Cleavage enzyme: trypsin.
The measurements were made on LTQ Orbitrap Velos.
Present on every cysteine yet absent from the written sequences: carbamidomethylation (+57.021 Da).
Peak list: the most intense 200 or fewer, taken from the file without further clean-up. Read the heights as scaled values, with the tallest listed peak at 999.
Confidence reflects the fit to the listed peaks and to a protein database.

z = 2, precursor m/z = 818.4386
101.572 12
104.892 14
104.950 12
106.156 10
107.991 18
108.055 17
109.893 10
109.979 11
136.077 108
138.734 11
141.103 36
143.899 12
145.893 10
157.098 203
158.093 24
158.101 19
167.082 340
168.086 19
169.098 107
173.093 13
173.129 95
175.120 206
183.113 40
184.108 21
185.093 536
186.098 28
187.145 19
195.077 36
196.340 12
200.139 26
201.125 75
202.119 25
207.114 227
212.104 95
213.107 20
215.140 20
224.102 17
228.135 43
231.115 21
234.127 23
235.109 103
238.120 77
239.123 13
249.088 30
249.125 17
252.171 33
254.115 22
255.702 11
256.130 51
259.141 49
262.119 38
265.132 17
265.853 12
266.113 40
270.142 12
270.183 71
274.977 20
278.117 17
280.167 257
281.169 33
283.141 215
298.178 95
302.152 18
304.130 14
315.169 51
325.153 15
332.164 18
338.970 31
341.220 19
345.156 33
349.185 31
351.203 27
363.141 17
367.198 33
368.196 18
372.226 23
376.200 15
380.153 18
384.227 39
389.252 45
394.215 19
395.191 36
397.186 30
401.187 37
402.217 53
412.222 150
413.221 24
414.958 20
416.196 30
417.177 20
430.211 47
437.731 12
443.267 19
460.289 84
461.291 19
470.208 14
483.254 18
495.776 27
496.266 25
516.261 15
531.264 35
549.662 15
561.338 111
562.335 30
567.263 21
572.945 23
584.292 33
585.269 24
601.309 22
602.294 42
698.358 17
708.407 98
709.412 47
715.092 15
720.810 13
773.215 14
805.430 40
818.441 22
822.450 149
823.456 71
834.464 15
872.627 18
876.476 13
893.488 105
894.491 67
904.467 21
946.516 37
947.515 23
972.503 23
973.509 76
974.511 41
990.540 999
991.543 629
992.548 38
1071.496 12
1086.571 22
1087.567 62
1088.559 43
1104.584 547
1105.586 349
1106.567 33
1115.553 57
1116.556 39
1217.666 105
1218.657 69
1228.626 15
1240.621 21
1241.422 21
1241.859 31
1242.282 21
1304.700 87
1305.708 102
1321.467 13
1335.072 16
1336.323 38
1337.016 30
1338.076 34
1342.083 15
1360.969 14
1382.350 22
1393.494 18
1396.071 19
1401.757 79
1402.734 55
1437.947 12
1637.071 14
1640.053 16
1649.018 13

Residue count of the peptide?
Its length is 15 residues.

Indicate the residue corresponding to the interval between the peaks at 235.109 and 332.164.
The residue matching the gap of 97.055 is proline (P), residue mass 97.053.

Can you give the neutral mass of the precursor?
That works out to 1634.863 Da: (m/z − 1.00728) × 2.

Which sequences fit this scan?
YAPSINPANFTALTR (99%)

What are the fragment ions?
175.120: y(1), 389.252: y(3), 460.289: y(4), 561.338: y(5), 708.407: y(6), 822.450: y(7), 893.488: y(8), 990.540: y(9), 495.776: y(9)^2, 1104.584: y(10), 1217.666: y(11), 1304.700: y(12), 1401.757: y(13), 235.109: b(2), 332.164: b(3), 158.093: y(1)-NH3, 259.141: y(2)-NH3, 372.226: y(3)-NH3, 443.267: y(4)-NH3, 805.430: y(7)-NH3, 973.509: y(9)-NH3, 1086.571: y(10)-H2O, 1087.567: y(10)-NH3, 401.187: b(4)-H2O, 207.114: a(2), 141.103: internal AP-CO, 157.098: internal PS-CO, 167.082: internal PS-H2O, 169.098: internal AP, 173.093: internal TA, 173.129: internal SI-CO, 183.113: internal SI-H2O, 184.108: internal NP-CO, 185.093: internal PS, 187.145: internal LT-CO, 200.139: internal IN-CO, 201.125: internal SI, 212.104: internal NP, 215.140: internal LT, 228.135: internal IN, 231.115: internal FT-H2O, 234.127: internal NF-CO, 238.120: internal APS-H2O, 249.125: internal FT, 256.130: internal APS, 262.119: internal NF, 280.167: internal PSI-H2O, 283.141: internal NPA, 298.178: internal PSI, 315.169: internal SIN, 397.186: internal NPAN, 412.222: internal PSIN, 430.211: internal PANF, 602.294: internal PANFTA, 136.077: immonium Y, 158.101: internal PS-CO 13C, 168.086: internal PS-H2O 13C, 186.098: internal PS 13C, 213.107: internal NP 13C, 239.123: internal APS-H2O 13C, 281.169: internal PSI-H2O 13C, 461.291: y(4) 13C, 709.412: y(6) 13C, 823.456: y(7) 13C, 894.491: y(8) 13C, 974.511: y(9)-NH3 13C, 991.543: y(9) 13C, 992.548: y(9) 13C2, 1105.586: y(10) 13C, 1305.708: y(12) 13C

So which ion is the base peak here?
At m/z 990.540: y(9), corresponding to the last 9 residues (PANFTALTR), charge 1+.

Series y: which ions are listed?
y1, y3, y4, y5, y6, y7, y8, y9, y10, y11, y12 and y13.

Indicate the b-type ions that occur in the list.
b2 and b3.